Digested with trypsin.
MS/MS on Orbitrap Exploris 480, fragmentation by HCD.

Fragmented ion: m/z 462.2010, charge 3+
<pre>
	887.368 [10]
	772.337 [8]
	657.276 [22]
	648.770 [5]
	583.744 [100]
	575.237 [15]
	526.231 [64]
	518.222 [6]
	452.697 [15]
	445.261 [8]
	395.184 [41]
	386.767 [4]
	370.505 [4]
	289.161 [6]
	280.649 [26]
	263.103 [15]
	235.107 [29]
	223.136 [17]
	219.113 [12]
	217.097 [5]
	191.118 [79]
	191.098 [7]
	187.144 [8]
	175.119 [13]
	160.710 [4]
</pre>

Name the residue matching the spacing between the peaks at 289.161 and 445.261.
gap=156.100; residue=arginine (R); residue mass=156.101

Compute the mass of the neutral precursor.
1383.581 Da = 3 × (m/z − 1.00728).

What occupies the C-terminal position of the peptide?
R, arginine.

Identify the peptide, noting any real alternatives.
AFDFDNDDRNR (confidence 0.99)

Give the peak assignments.
mz,ion
583.74,y9^2
191.12,a2
526.23,y8^2
395.18,y6^2
235.11,internal FD-CO
280.65,y4^2
657.28,y10^2
223.14,y3^2
575.24,y9-NH3^2
263.10,internal FD
452.70,y7^2
175.12,y1
219.11,b2
887.37,y7-NH3
772.34,y6-NH3
445.26,y3
289.16,y2
648.77,y10-NH3^2